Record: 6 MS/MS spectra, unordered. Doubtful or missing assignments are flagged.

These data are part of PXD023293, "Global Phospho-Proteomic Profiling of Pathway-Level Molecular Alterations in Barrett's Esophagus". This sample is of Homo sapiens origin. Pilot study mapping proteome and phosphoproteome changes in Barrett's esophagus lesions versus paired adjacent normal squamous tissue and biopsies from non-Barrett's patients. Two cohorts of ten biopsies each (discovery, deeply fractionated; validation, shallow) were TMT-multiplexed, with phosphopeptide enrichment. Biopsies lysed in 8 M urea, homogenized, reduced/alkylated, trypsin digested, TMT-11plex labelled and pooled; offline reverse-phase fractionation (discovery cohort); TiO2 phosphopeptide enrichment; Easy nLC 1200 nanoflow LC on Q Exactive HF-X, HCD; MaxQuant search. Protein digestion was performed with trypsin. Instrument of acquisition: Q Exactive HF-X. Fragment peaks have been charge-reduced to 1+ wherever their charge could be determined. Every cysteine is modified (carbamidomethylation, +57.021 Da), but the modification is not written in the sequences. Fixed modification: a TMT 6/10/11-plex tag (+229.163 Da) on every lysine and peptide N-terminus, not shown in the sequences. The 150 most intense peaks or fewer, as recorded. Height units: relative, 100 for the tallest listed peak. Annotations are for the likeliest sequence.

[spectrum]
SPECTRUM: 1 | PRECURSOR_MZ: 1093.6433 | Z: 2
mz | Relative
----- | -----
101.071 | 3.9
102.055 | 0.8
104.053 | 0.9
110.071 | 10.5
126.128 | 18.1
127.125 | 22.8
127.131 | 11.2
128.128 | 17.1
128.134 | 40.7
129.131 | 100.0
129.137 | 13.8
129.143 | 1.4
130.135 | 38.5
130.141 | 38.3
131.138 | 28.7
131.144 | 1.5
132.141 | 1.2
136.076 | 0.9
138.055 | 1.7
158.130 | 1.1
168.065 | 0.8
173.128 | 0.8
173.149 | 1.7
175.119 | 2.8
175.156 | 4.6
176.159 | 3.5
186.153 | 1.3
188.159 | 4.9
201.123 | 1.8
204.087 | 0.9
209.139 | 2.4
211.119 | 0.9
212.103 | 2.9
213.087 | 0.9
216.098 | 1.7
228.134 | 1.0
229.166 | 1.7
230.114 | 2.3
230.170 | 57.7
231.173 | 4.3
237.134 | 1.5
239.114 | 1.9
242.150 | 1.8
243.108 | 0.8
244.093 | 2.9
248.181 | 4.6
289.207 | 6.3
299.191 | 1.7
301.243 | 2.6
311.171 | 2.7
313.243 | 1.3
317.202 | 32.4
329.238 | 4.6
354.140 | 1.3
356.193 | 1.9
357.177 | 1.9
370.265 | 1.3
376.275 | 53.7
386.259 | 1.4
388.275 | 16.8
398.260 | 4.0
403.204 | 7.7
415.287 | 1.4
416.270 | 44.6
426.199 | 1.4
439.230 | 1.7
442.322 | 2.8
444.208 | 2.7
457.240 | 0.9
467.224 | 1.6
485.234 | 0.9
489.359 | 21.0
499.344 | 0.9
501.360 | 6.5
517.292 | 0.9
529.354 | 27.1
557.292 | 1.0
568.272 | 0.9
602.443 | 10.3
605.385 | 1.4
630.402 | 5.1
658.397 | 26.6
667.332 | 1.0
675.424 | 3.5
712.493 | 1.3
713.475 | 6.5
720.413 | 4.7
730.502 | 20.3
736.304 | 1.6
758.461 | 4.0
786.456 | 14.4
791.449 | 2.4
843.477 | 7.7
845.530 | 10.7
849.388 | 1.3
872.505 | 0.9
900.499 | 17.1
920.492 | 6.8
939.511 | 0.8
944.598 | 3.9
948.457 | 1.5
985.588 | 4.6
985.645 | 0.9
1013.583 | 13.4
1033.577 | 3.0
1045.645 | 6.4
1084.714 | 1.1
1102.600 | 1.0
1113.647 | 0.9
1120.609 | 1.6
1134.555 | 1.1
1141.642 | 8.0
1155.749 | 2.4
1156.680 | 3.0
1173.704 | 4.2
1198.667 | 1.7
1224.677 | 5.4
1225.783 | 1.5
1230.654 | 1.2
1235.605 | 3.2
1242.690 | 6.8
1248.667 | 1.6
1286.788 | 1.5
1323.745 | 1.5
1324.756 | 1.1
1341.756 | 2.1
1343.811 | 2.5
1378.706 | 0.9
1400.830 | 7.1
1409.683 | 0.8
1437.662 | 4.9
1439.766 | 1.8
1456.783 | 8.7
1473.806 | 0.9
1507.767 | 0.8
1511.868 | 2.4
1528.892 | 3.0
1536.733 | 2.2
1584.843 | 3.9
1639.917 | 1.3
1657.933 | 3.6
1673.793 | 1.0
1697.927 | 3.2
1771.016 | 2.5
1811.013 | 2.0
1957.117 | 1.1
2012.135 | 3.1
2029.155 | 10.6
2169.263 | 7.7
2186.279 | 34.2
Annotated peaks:
m/z 376.275: y(1)+
m/z 489.359: y(2)+
m/z 602.443: y(3)+
m/z 730.502: y(4)+
m/z 845.530: y(5)+
m/z 944.598: y(6)+
m/z 1045.645: y(7)+
m/z 1173.704: y(8)+
m/z 1286.788: y(9)+
m/z 1343.811: y(10)+
m/z 1400.830: y(11)+
m/z 1528.892: y(12)+
m/z 1657.933: y(13)+
m/z 1771.016: y(14)+
m/z 317.202: b(1)+
m/z 416.270: b(2)+
m/z 529.354: b(3)+
m/z 658.397: b(4)+
m/z 786.456: b(5)+
m/z 843.477: b(6)+
m/z 900.499: b(7)+
m/z 1013.583: b(8)+
m/z 1141.642: b(9)+
m/z 1242.690: b(10)+
m/z 1341.756: b(11)+
m/z 1456.783: b(12)+
m/z 1584.843: b(13)+
m/z 1697.927: b(14)+
m/z 1811.013: b(15)+
m/z 712.493: y(4)-H2O+
m/z 713.475: y(4)-NH3+
m/z 1156.680: y(8)-NH3+
m/z 1511.868: y(12)-NH3+
m/z 1639.917: y(13)-H2O+
m/z 398.260: b(2)-H2O+
m/z 1224.677: b(10)-H2O+
m/z 1323.745: b(11)-H2O+
m/z 1439.766: b(12)-NH3+
m/z 289.207: a(1)+
m/z 388.275: a(2)+
m/z 501.360: a(3)+
m/z 630.402: a(4)+
m/z 758.461: a(5)+
m/z 872.505: a(7)+
m/z 985.588: a(8)+
m/z 1113.647: a(9)+
m/z 2186.279: precursor+
m/z 173.128: int(TV-CO)
m/z 201.123: int(TV)
m/z 212.103: int(QT-H2O)
m/z 216.098: int(DQ-CO)
m/z 228.134: int(GGI)
m/z 230.114: int(QT)
m/z 242.150: int(IQ)
m/z 243.108: int(QGG)
m/z 244.093: int(DQ)
m/z 356.193: int(QGGI)
m/z 357.177: int(DQL)
m/z 444.208: int(QTVD)
m/z 101.071: immonium Q
m/z 102.055: immonium E
m/z 230.170: cleaved tag
m/z 126.128: reporter ion
m/z 127.125: reporter ion
m/z 127.131: reporter ion
m/z 128.128: reporter ion
m/z 128.134: reporter ion
m/z 129.131: reporter ion
m/z 129.137: reporter ion
m/z 129.143: reporter ion
m/z 130.135: reporter ion
m/z 130.141: reporter ion
m/z 131.138: reporter ion
m/z 131.144: reporter ion
m/z 132.141: reporter ion iso1
m/z 231.173: cleaved tag iso1
m/z 1324.756: b(11)-H2O+ iso1
Best hit: SVIEQGGIQTVDQLIK
How sure: 99%
Modified residues: only the fixed ones; Organism: Homo sapiens; Measured neutral mass: 2185.272 Da; Residues whose order the peaks leave open: none

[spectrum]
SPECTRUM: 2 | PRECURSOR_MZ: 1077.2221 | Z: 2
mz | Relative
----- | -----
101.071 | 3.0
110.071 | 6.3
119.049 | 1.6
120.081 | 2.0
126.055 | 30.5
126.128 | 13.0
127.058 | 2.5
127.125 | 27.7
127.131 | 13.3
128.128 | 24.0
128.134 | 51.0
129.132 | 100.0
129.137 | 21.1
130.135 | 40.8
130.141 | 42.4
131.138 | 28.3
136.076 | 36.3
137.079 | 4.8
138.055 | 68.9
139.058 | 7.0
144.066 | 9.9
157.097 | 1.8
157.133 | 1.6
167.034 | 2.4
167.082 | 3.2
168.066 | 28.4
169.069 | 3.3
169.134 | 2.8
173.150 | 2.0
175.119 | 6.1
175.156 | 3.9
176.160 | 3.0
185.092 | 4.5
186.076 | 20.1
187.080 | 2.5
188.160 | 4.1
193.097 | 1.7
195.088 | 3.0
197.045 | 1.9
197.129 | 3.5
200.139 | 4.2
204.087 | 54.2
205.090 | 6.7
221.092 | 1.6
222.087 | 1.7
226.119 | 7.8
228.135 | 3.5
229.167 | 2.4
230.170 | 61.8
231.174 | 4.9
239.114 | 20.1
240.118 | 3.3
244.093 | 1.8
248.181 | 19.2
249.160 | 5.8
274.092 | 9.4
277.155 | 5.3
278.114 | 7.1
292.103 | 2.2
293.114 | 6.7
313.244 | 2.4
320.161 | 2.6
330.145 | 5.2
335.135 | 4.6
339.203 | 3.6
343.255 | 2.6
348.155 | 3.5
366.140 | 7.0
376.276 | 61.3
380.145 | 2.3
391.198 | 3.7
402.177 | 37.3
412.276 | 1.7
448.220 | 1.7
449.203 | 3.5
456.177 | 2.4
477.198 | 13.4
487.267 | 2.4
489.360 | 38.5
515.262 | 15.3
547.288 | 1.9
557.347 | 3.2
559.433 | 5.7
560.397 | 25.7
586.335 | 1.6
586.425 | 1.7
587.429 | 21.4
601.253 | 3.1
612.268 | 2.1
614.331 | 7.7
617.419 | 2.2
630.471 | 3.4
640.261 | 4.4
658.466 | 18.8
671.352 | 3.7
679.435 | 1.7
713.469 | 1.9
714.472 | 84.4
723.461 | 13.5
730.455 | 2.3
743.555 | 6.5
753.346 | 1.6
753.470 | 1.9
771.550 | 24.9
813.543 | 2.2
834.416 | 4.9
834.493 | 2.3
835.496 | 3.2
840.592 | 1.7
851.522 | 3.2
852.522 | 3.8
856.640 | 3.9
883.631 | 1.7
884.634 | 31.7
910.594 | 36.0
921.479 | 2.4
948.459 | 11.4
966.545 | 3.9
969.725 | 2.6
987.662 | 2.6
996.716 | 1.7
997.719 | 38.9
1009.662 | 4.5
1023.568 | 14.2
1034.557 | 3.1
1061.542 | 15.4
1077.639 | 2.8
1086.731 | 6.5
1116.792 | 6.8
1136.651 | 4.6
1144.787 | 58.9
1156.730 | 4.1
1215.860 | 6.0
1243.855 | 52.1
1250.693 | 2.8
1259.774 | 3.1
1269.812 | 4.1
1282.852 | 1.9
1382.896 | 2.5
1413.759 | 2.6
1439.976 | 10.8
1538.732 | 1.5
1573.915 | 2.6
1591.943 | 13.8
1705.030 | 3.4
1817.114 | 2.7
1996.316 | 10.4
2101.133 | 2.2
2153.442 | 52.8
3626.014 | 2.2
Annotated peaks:
m/z 376.276: y(1)+
m/z 489.360: y(2)+
m/z 617.419: y(3)+
m/z 714.472: y(4)+
m/z 813.543: y(5)+
m/z 910.594: y(6)+
m/z 1009.662: y(7)+
m/z 1156.730: y(8)+
m/z 1269.812: y(9)+
m/z 1382.896: y(10)+
m/z 587.429: b(1)+
m/z 658.466: b(2)+
m/z 771.550: b(3)+
m/z 884.634: b(4)+
m/z 997.719: b(5)+
m/z 1144.787: b(6)+
m/z 1243.855: b(7)+
m/z 1439.976: b(9)+
m/z 559.433: a(1)+
m/z 630.471: a(2)+
m/z 743.555: a(3)+
m/z 856.640: a(4)+
m/z 969.725: a(5)+
m/z 1116.792: a(6)+
m/z 1215.860: a(7)+
m/z 2153.442: precursor+
m/z 339.203: int(PQL)
m/z 101.071: immonium Q
m/z 120.081: immonium F
m/z 230.170: cleaved tag
m/z 126.128: reporter ion
m/z 127.125: reporter ion
m/z 127.131: reporter ion
m/z 128.128: reporter ion
m/z 128.134: reporter ion
m/z 129.132: reporter ion
m/z 129.137: reporter ion
m/z 130.135: reporter ion
m/z 130.141: reporter ion
m/z 131.138: reporter ion
m/z 231.174: cleaved tag iso1
Best hit: KAIIIFVPVPQLK
How sure: 99%
Modified residues: only the fixed ones; Organism: Homo sapiens; Measured neutral mass: 2152.430 Da; Residues whose order the peaks leave open: none

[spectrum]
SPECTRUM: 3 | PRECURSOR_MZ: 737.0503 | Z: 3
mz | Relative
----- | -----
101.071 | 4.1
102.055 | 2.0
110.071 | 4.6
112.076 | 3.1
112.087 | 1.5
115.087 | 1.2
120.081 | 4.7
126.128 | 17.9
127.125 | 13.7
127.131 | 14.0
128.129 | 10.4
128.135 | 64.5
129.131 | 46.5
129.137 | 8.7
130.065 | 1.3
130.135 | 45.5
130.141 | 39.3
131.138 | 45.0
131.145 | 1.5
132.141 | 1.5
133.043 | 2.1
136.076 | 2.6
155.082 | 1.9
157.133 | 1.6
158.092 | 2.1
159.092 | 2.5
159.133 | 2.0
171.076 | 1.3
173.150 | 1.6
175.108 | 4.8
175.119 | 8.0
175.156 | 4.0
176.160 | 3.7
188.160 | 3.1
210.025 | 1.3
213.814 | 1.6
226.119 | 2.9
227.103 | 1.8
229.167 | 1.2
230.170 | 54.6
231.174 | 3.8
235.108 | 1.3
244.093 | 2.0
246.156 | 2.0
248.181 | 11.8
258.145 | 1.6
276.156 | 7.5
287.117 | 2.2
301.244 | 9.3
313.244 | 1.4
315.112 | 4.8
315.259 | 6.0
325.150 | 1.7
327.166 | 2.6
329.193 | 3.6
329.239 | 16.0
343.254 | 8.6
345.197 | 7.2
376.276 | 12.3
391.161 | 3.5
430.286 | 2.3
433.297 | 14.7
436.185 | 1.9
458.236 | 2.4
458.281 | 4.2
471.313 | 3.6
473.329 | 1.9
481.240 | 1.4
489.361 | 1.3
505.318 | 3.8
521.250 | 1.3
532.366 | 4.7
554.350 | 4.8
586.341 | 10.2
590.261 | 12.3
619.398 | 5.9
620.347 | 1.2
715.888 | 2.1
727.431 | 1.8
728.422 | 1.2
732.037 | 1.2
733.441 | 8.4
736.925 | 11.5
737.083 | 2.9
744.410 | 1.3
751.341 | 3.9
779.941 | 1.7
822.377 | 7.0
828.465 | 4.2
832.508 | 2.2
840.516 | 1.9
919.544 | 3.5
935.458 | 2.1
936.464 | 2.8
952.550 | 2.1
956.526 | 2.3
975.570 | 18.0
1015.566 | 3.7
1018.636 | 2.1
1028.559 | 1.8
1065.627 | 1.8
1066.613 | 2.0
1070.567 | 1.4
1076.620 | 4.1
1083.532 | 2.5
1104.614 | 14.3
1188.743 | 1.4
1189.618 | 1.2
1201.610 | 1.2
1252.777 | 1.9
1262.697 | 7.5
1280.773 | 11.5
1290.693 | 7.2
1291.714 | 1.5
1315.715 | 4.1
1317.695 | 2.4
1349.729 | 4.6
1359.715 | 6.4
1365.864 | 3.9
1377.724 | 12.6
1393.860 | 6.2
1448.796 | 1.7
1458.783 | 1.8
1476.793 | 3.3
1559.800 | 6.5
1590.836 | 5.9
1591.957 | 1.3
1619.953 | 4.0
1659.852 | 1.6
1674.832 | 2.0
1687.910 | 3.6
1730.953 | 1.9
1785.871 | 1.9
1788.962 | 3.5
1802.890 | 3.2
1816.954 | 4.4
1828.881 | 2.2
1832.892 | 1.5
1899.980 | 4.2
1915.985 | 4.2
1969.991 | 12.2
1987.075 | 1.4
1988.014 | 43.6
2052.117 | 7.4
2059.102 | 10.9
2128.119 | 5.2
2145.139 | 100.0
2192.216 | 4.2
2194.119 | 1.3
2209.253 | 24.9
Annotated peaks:
m/z 175.119: y(1)+
m/z 246.156: y(2)+
m/z 343.254: b(1)+
m/z 471.313: b(2)+
m/z 586.341: b(3)+
m/z 828.465: b(5)+
m/z 956.526: b(6)+
m/z 1070.567: b(7)+
m/z 1201.610: b(8)+
m/z 779.941: b(9)++
m/z 1687.910: b(10)+
m/z 1816.954: b(11)+
m/z 158.092: y(1)-NH3+
m/z 329.193: y(3)-CH4SO+
m/z 458.236: y(4)-CH4SO+
m/z 1189.618: y(8)-CH4SO+
m/z 1559.800: y(11)-CH4SO+
m/z 1674.832: y(12)-CH4SO+
m/z 1802.890: y(13)-CH4SO+
m/z 1899.980: b(12)-CH4SO+
m/z 315.259: a(1)+
m/z 1788.962: a(11)+
m/z 101.071: immonium Q
m/z 102.055: immonium E
m/z 112.087: immonium R-NH3
m/z 230.170: cleaved tag
m/z 126.128: reporter ion
m/z 127.125: reporter ion
m/z 127.131: reporter ion
m/z 128.129: reporter ion
m/z 128.135: reporter ion
m/z 129.131: reporter ion
m/z 129.137: reporter ion
m/z 130.135: reporter ion
m/z 130.141: reporter ion
m/z 131.138: reporter ion
m/z 131.145: reporter ion
m/z 132.141: reporter ion iso1
m/z 231.174: cleaved tag iso1
Best hit: LQDEIQNMKEEM[Oxidation]AR
How sure: 70%
Lower-ranked matches: LQDEIQNM[Oxidation]KEEMAR (20%)
Localization is not certain.
Organism: Homo sapiens; Measured neutral mass: 2208.129 Da

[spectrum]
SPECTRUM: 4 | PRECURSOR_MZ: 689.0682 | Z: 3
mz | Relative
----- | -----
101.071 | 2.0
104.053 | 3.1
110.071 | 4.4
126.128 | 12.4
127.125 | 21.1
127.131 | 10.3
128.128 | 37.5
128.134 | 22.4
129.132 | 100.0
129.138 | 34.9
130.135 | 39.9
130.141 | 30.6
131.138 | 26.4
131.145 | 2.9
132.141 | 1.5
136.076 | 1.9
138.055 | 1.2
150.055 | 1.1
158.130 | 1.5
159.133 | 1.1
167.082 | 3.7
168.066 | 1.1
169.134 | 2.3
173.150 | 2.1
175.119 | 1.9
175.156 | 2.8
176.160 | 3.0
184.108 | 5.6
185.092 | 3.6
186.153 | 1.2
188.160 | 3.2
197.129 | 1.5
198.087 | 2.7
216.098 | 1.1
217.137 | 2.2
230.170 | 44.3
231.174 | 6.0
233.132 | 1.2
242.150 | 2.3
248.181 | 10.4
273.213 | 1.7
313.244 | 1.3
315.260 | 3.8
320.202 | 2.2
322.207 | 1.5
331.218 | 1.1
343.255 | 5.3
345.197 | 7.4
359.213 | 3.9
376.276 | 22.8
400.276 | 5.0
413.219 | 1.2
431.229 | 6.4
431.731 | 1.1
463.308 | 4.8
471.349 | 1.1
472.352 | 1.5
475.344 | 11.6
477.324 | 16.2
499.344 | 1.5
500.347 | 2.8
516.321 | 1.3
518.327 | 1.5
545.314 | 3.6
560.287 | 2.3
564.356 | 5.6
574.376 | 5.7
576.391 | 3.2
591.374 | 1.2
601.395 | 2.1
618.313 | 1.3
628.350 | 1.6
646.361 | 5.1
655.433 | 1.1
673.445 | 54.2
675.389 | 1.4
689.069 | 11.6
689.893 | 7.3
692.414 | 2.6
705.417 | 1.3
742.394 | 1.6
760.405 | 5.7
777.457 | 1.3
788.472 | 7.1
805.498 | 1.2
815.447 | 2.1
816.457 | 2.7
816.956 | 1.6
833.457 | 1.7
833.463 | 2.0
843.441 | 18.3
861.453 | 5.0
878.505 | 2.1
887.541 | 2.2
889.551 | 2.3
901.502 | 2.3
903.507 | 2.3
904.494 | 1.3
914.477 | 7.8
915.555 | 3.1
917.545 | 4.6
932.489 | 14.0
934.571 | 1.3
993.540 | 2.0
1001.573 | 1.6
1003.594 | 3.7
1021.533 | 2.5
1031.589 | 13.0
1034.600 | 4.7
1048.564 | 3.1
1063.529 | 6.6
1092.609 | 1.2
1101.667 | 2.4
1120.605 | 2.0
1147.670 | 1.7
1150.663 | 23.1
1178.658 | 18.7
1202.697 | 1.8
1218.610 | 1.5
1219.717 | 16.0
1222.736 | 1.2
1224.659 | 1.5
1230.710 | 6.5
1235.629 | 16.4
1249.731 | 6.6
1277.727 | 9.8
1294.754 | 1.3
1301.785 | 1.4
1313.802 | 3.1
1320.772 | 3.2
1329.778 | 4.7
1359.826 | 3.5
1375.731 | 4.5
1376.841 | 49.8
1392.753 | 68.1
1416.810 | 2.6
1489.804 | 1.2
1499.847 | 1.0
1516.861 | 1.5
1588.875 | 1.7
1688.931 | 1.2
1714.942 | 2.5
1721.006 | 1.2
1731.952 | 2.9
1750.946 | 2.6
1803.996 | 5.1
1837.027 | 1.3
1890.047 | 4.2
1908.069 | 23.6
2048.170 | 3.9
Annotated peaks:
m/z 376.276: y(1)+
m/z 477.324: y(2)+
m/z 576.391: y(3)+
m/z 673.445: y(4)+
m/z 788.472: y(5)+
m/z 887.541: y(6)+
m/z 1034.600: y(7)+
m/z 1721.006: y(11)+
m/z 345.197: b(1)+
m/z 560.287: b(3)+
m/z 917.545: b(4)+
m/z 1031.589: b(5)+
m/z 1178.658: b(6)+
m/z 1277.727: b(7)+
m/z 1392.753: b(8)+
m/z 1489.804: b(9)+
m/z 1588.875: b(10)+
m/z 655.433: y(4)-H2O+
m/z 1375.731: b(8)-NH3+
m/z 889.551: a(4)+
m/z 1003.594: a(5)+
m/z 1150.663: a(6)+
m/z 1249.731: a(7)+
m/z 689.069: precursor+++
m/z 101.071: immonium Q
m/z 230.170: cleaved tag
m/z 126.128: reporter ion
m/z 127.125: reporter ion
m/z 127.131: reporter ion
m/z 128.128: reporter ion
m/z 128.134: reporter ion
m/z 129.132: reporter ion
m/z 129.138: reporter ion
m/z 130.135: reporter ion
m/z 130.141: reporter ion
m/z 131.138: reporter ion
m/z 131.145: reporter ion
m/z 132.141: reporter ion iso1
m/z 231.174: cleaved tag iso1
Best hit: DSQKNFVDPVTK
How sure: 99%
Modified residues: only the fixed ones; Organism: Homo sapiens; Measured neutral mass: 2064.183 Da; Residues whose order the peaks leave open: S2-Q3

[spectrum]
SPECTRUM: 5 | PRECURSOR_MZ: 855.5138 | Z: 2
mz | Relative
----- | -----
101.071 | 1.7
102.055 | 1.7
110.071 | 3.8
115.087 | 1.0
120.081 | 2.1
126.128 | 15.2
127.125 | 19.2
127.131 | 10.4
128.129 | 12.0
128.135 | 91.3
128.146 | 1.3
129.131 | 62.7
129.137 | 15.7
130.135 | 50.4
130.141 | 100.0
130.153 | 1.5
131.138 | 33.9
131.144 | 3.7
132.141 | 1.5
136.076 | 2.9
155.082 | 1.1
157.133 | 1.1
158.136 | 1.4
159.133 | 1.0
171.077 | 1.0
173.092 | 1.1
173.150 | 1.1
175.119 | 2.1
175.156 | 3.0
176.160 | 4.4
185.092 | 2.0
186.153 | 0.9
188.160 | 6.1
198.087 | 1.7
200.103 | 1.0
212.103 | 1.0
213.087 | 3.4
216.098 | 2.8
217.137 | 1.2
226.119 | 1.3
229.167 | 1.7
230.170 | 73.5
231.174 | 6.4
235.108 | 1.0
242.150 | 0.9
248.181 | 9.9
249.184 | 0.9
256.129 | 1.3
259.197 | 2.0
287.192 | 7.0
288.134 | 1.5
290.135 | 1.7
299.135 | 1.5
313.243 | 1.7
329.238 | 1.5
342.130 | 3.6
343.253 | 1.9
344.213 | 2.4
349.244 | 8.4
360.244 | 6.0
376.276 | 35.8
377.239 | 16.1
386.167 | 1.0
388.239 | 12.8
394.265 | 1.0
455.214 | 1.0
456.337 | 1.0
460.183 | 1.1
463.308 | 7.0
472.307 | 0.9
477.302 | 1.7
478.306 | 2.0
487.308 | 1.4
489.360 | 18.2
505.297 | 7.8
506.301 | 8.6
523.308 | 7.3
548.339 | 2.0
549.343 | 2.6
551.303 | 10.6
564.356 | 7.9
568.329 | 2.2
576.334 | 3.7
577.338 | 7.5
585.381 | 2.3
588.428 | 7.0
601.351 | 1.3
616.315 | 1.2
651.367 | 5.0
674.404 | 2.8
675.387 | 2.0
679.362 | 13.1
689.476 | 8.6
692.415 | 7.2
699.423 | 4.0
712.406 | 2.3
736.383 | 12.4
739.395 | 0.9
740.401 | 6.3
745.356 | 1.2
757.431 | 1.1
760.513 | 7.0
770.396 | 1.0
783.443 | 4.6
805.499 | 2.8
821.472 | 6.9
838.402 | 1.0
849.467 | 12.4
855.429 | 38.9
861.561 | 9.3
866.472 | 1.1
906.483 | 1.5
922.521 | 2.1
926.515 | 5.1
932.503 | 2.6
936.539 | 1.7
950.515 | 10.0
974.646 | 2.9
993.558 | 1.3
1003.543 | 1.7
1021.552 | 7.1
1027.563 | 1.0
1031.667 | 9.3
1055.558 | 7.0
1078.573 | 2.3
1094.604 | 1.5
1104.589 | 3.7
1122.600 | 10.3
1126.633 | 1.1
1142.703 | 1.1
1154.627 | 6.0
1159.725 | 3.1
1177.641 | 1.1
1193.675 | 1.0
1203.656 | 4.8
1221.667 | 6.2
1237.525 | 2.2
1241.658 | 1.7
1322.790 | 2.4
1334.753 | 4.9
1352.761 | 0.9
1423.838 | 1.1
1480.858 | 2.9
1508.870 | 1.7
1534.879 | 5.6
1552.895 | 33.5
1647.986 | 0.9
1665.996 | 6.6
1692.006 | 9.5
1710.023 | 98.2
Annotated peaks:
m/z 376.276: y(1)+
m/z 489.360: y(2)+
m/z 588.428: y(3)+
m/z 689.476: y(4)+
m/z 760.513: y(5)+
m/z 861.561: y(6)+
m/z 974.646: y(7)+
m/z 1031.667: y(8)+
m/z 1159.725: y(9)+
m/z 1322.790: y(10)+
m/z 1423.838: y(11)+
m/z 287.192: b(1)+
m/z 388.239: b(2)+
m/z 551.303: b(3)+
m/z 679.362: b(4)+
m/z 736.383: b(5)+
m/z 849.467: b(6)+
m/z 950.515: b(7)+
m/z 1021.552: b(8)+
m/z 1122.600: b(9)+
m/z 1221.667: b(10)+
m/z 1334.753: b(11)+
m/z 1142.703: y(9)-NH3+
m/z 932.503: b(7)-H2O+
m/z 1003.543: b(8)-H2O+
m/z 1104.589: b(9)-H2O+
m/z 1203.656: b(10)-H2O+
m/z 259.197: a(1)+
m/z 360.244: a(2)+
m/z 523.308: a(3)+
m/z 651.367: a(4)+
m/z 821.472: a(6)+
m/z 922.521: a(7)+
m/z 993.558: a(8)+
m/z 1094.604: a(9)+
m/z 1193.675: a(10)+
m/z 1710.023: precursor+
m/z 101.071: immonium Q
m/z 136.076: immonium Y
m/z 230.170: cleaved tag
m/z 126.128: reporter ion
m/z 127.125: reporter ion
m/z 127.131: reporter ion
m/z 128.129: reporter ion
m/z 128.135: reporter ion
m/z 129.131: reporter ion
m/z 129.137: reporter ion
m/z 130.135: reporter ion
m/z 130.141: reporter ion
m/z 131.138: reporter ion
m/z 131.144: reporter ion
m/z 132.141: reporter ion iso1
m/z 231.174: cleaved tag iso1
Best hit: GTYQGLTATVLK
How sure: 99%
Modified residues: only the fixed ones; Organism: Homo sapiens; Measured neutral mass: 1709.013 Da; Residues whose order the peaks leave open: none

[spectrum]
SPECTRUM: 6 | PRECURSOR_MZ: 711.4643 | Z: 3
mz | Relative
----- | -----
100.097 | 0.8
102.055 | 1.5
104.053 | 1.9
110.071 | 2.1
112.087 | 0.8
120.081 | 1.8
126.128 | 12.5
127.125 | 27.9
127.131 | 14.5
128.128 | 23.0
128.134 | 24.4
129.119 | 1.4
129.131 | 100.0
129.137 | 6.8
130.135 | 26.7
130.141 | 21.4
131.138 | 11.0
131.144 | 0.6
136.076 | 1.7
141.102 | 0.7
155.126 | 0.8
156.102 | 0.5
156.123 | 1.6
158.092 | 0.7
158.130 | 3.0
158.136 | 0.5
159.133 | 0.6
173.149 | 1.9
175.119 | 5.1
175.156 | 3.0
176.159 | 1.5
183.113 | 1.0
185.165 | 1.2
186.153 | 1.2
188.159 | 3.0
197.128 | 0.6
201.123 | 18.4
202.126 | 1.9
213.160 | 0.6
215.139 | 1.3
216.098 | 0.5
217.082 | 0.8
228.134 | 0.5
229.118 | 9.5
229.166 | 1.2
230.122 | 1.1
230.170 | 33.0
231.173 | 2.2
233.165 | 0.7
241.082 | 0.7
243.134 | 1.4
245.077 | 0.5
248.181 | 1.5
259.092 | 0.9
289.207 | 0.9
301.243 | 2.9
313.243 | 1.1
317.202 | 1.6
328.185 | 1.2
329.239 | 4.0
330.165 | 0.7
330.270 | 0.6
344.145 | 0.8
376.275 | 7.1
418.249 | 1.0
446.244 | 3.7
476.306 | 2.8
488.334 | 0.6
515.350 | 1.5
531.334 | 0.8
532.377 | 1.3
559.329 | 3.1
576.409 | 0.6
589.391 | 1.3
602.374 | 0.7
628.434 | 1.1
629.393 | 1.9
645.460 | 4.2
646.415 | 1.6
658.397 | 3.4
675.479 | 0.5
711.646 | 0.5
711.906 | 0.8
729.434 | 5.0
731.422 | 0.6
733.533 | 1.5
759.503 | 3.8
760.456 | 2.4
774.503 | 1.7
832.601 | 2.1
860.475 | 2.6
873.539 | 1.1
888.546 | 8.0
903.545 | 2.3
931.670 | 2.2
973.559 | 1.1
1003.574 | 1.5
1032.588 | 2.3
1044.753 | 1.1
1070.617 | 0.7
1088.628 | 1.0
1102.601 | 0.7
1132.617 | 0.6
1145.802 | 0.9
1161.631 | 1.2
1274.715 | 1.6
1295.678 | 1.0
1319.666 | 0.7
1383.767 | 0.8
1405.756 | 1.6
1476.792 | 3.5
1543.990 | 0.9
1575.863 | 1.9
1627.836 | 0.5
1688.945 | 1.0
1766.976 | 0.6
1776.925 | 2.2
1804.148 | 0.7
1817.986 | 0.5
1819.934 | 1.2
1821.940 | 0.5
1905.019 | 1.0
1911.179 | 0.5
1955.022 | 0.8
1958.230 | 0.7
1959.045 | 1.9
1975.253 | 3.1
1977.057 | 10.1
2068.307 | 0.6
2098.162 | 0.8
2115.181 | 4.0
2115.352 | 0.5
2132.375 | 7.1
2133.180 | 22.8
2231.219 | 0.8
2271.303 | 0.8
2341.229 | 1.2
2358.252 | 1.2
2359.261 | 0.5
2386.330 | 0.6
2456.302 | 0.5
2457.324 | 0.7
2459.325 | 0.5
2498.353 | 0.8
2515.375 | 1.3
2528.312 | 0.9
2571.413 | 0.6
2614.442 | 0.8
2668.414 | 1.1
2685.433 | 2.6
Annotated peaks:
m/z 376.275: y(1)+
m/z 733.533: y(2)+
m/z 832.601: y(3)+
m/z 931.670: y(4)+
m/z 1044.753: y(5)+
m/z 1145.802: y(6)+
m/z 1543.990: y(10)+
m/z 1804.148: y(12)+
m/z 329.239: b(1)+
m/z 476.306: b(2)+
m/z 589.391: b(3)+
m/z 646.415: b(4)+
m/z 760.456: b(5)+
m/z 873.539: b(6)+
m/z 1088.628: b(8)+
m/z 1070.617: b(8)-H2O+
m/z 301.243: a(1)+
m/z 2132.375: precursor+
m/z 120.081: immonium F
m/z 230.170: cleaved tag
m/z 126.128: reporter ion
m/z 127.125: reporter ion
m/z 127.131: reporter ion
m/z 128.128: reporter ion
m/z 128.134: reporter ion
m/z 129.131: reporter ion
m/z 129.137: reporter ion
m/z 130.135: reporter ion
m/z 130.141: reporter ion
m/z 131.138: reporter ion
m/z 131.144: reporter ion
m/z 231.173: cleaved tag iso1
Best hit: VFIGNLNTLVVKK
How sure: 90%
Modified residues: only the fixed ones; Measured neutral mass: 2131.371 Da; Residues whose order the peaks leave open: none